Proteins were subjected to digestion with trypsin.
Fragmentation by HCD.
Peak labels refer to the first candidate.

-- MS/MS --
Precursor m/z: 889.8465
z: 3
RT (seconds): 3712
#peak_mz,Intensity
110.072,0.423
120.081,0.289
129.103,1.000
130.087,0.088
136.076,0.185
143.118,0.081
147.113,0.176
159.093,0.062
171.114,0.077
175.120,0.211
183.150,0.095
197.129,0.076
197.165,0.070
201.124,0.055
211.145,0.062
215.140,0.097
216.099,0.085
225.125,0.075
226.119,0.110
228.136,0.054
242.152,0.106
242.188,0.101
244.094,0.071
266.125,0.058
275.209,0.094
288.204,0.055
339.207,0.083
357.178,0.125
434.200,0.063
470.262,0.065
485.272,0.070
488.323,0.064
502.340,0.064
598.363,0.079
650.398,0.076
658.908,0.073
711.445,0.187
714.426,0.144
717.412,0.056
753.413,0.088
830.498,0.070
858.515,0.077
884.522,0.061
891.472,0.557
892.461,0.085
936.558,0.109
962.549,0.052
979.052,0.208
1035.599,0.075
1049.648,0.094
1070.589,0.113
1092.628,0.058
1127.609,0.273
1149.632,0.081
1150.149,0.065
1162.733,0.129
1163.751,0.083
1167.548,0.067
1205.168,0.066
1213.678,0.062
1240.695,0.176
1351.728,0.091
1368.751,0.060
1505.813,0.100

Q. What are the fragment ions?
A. {"y1": 147.113, "y2": 275.209, "y4": 502.340, "y7": 858.515, "y9": 1070.589, "y10": 1127.609, "y11": 1240.695, "y12": 1368.751, "y13": 1505.813, "y13^2": 753.413, "y17^2": 979.052, "y18^2": 1035.599, "y21^2": 1213.678, "b2": 242.188, "b4": 485.272, "b5": 598.363, "b6": 711.445, "b8": 936.558, "b9": 1049.648, "b10": 1162.733, "b11^2": 650.398, "b12^2": 714.426, "b17^2": 962.549, "y1-H2O": 129.103, "y1-NH3": 130.087, "y12-NH3": 1351.728, "y21-NH3^2": 1205.168, "int. LG-CO": 143.118, "int. LG": 171.114, "int. LP-CO": 183.150, "int. LP": 211.145, "int. QD-CO": 216.099, "int. PQ": 226.119, "int. NL": 228.136, "int. LQ": 242.152, "int. QD": 244.094, "int. HQ": 266.125, "int. LPQ": 339.207, "int. LQD": 357.178, "int. LQDI": 470.262, "int. PQIIHQ": 717.412, "Imm-H": 110.072}

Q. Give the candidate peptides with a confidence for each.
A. KLQDILPQIIHQLGPDNLENLKK - 99%

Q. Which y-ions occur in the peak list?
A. y1, y2, y4, y7, y9, y10, y11, y12, y13, y17, y18 and y21.

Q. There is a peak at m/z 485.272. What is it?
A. The m/z 485.272 peak is b4, meaning the first 4 residues (KLQD), charge 1+.

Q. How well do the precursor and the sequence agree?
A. By calculation the m/z is 889.8446, which means an error of +2.1 ppm.

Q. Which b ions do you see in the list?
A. b2, b4, b5, b6, b8, b9, b10, b11, b12 and b17.